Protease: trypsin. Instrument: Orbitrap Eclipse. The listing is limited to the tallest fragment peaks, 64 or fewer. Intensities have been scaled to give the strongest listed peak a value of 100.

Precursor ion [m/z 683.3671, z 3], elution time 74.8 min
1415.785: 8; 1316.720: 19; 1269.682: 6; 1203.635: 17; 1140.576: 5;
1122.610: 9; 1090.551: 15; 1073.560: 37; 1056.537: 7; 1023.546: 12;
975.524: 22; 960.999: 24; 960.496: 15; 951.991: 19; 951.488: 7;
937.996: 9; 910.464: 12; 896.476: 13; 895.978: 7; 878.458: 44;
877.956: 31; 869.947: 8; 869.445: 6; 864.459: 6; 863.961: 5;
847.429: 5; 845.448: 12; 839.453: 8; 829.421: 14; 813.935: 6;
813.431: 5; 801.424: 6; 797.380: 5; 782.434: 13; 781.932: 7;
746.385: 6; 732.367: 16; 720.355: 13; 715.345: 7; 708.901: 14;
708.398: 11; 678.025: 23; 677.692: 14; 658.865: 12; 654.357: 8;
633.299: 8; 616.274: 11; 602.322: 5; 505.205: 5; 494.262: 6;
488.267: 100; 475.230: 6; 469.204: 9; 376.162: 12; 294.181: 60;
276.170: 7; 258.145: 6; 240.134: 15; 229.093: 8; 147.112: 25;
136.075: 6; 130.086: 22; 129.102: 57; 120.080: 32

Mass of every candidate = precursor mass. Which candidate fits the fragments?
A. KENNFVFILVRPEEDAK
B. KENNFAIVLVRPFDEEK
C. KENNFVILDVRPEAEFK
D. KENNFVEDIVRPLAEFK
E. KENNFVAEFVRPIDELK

C fits best. The counts of b and y ions that match are 12 for A, 9 for B, 24 for C, 16 for D and 12 for E.

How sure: 0.99
Peak annotations: y1 at 147.11, y2 at 294.18, y4 at 494.26, y6 at 720.36, y8 at 975.52, y8++ at 488.27, y9 at 1090.55, y10 at 1203.64, y10++ at 602.32, y11 at 1316.72, y11++ at 658.87, y12 at 1415.79, y12++ at 708.40, y13++ at 781.93, y15++ at 895.98, y16++ at 960.50, b2 at 258.15, b5 at 633.30, b6 at 732.37, b7 at 845.45, b9 at 1073.56, b14++ at 813.43, b15++ at 877.96, b16++ at 951.49, y1-H2O at 129.10, y1-NH3 at 130.09, y2-H2O at 276.17, y16-NH3++ at 951.99, b2-H2O at 240.13, b4-NH3 at 469.20, b5-NH3 at 616.27, b6-NH3 at 715.35, b9-NH3 at 1056.54, b15-NH3++ at 869.45, parent-NH3+++ at 677.69, int(NN) at 229.09, int(NNF) at 376.16, int(NNFV) at 475.23, int(ENNF) at 505.21, imm(F) at 120.08, parent-NH3+++ 13C at 678.03, y12++ 13C at 708.90, y13++ 13C at 782.43, b14++ 13C at 813.94, b15-NH3++ 13C at 869.95, b15++ 13C at 878.46, y15++ 13C at 896.48, y16++ 13C at 961.00